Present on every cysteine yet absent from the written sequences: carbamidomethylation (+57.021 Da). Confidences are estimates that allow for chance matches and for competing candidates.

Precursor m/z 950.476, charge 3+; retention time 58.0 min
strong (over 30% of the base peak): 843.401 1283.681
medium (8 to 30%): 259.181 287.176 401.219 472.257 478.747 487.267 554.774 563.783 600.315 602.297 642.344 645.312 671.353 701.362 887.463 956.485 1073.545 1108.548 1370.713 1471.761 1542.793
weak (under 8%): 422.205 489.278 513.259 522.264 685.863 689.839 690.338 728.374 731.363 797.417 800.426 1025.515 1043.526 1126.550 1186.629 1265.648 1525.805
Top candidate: (+26)-FLNAQAGDLSTYATSPIWSVVDGPWK
Reliability: fairly high, 90%
Calculated mass: 2848.4072 Da
Share of listed intensity explained: 81%
Protein match: Periplasmic oligopeptide-binding protein (oppA, A0A0D8FXN5)
Protein positions: 243-268
Organism: Ferrimicrobium acidiphilum
Observed mass: 2848.406 Da
Order not fixed by the main ion series: F1-L2, T11-Y12, G23-K26
Annotation:
| m/z | ion |
|---|---|
| 1283.681 | y11+ |
| 843.401 | b8+ |
| 1471.761 | y13+ |
| 1370.713 | y12+ |
| 1073.545 | y9+ |
| 671.353 | b6+ |
| 887.463 | y8+ |
| 956.485 | b9+ |
| 487.267 | y4+ |
| 600.315 | b5+ |
| 259.181 | a2+ |
| 1542.793 | y14+ |
| 401.219 | b3+ |
| 642.344 | y11++ |
| 287.176 | b2+ |
| 472.257 | b4+ |
| 602.297 | y5+ |
| 701.362 | y6+ |
| 800.426 | y7+ |
| 1126.550 | b11-H2O+ |
| 1186.629 | y10+ |
| 1025.515 | b10-H2O+ |
| 685.863 | y12++ |
| 1043.526 | b10+ |
| 728.374 | b7+ |

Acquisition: The sample derives from Ferrimicrobium acidiphilum DSM 19497. Digestion protease: trypsin. The instrument was Orbitrap Fusion, and the fragmentation method was HCD.